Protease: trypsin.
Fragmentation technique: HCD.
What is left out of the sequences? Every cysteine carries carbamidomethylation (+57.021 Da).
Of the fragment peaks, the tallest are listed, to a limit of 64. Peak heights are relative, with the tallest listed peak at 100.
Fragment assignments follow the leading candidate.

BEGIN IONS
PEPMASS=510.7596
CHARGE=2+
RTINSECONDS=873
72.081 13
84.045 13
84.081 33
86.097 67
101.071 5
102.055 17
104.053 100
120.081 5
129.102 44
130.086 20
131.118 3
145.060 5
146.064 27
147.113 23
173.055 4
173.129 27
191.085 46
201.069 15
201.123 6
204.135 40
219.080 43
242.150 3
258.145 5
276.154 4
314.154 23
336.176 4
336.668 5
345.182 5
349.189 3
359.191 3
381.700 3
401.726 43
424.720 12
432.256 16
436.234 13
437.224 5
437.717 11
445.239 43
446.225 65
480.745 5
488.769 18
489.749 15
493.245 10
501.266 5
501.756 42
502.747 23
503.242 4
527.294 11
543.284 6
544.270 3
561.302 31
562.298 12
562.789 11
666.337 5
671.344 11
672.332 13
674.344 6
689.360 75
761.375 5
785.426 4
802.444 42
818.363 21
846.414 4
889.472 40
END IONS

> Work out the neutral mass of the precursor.
The neutral mass is 1019.505 Da, from (m/z − 1.00728) × 2.

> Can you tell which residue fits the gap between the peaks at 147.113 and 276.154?
Gap: 129.041 | Match: glutamate (E) | Residue mass: 129.043

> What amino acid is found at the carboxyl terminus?
Lysine [K].

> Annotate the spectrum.
y1 at 147.113, y2 at 276.154, y3 at 432.256, y4 at 561.302, y5 at 689.360, y5^2 at 345.182, y6 at 802.444, y6^2 at 401.726, y7 at 889.472, y7^2 at 445.239, b2 at 219.080, y1-18 at 129.102, y1-17 at 130.086, y2-18 at 258.145, y4-18 at 543.284, y4-17 at 544.270, y5-18 at 671.344, y5-17 at 672.332, y5-18^2 at 336.176, y5-17^2 at 336.668, y6-17 at 785.426, y7-18^2 at 436.234, b2-18 at 201.069, b3-18 at 314.154, a2 at 191.085, precursor-18^2 at 501.756, int. SL-28 at 173.129, int. SL at 201.123, int. LQ at 242.150, int. LQER at 527.294, imm E-18 at 84.045, imm K-17 at 84.081, imm L/I at 86.097, imm Q at 101.071, imm E at 102.055, imm M at 104.053

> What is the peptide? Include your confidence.
MSLQEREK
How sure: 0.99
Close rivals: none in contention

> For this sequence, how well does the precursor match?
The theoretical value, m/z 510.7608, yields a relative error of -2.3 ppm.

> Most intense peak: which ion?
At m/z 104.053 the ion is imm M, which denotes the immonium ion of methionine.